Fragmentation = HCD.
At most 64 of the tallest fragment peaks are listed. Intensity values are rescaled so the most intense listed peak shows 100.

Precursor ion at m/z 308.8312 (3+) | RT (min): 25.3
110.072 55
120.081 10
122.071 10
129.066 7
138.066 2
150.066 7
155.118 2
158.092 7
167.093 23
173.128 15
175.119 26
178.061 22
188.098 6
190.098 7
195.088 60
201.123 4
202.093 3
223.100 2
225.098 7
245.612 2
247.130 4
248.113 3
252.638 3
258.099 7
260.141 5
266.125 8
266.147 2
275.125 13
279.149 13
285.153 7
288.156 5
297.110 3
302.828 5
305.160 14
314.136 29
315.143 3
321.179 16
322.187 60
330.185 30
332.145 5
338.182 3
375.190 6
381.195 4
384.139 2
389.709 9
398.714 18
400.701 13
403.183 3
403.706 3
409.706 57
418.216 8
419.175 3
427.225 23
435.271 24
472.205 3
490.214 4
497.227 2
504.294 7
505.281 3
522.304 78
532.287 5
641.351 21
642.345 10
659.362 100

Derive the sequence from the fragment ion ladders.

The precursor's neutral mass is 923.472 Da, given m/z 308.8312 and charge 3+.

Here is the y series, read from the C-terminus and starting from water plus a proton (19.018):
y1 175.119: +156.101 = R
y2 322.187: +147.068 = F
y3 435.271: +113.084 = L/I
y4 522.304: +87.033 = S
y5 659.362: +137.058 = H
MH+ minus the last y ion: 265.12 = a gap (could be H + Q, in either order)

b series read N-terminus first; origin at a proton (1.007):
b? 129.066: +128.059 = a gap (could be Q, or A + G, in either order)
b? 266.125: +137.059 = H
b? 403.183: +137.058 = H
b? 490.214: +87.031 = S
Step from the last b ion to MH+ less water: 416.25 = an unassigned stretch

These steps get as far as [gap 128.059]HHSLFR, leaving the gaps open. Leu and Ile weigh the same, so both are written L.

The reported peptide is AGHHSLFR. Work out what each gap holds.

- AG: calculated 128.059, observed 128.059
Total: 923.473 Da calculated, 923.472 Da from the precursor.

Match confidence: confident
Peak identities:
* 110.072 = imm(H)
* 120.081 = imm(F)
* 129.066 = b2+
* 158.092 = y1-NH3+
* 167.093 = int(GH-CO)
* 173.128 = int(SL-CO)
* 175.119 = y1+
* 195.088 = int(GH)
* 201.123 = int(SL)
* 202.093 = b4++
* 225.098 = int(HS)
* 245.612 = b5++
* 247.130 = int(HH-CO)
* 248.113 = b3-H2O+
* 266.125 = b3+
* 266.147 = y6+++
* 275.125 = int(HH)
* 285.153 = y7+++
* 302.828 = precursor-H2O+++
* 305.160 = y2-NH3+
* 321.179 = y5-H2O++
* 322.187 = y2+
* 330.185 = y5++
* 332.145 = int(GHH)
* 338.182 = int(HSL)
* 375.190 = a4+
* 389.709 = y6-H2O++
* 398.714 = y6++
* 403.183 = b4+
* 418.216 = y7-H2O++
* 419.175 = int(GHHS)
* 427.225 = y7++
* 435.271 = y3+
* 472.205 = b5-H2O+
* 490.214 = b5+
* 504.294 = y4-H2O+
* 505.281 = y4-NH3+
* 522.304 = y4+
* 641.351 = y5-H2O+
* 659.362 = y5+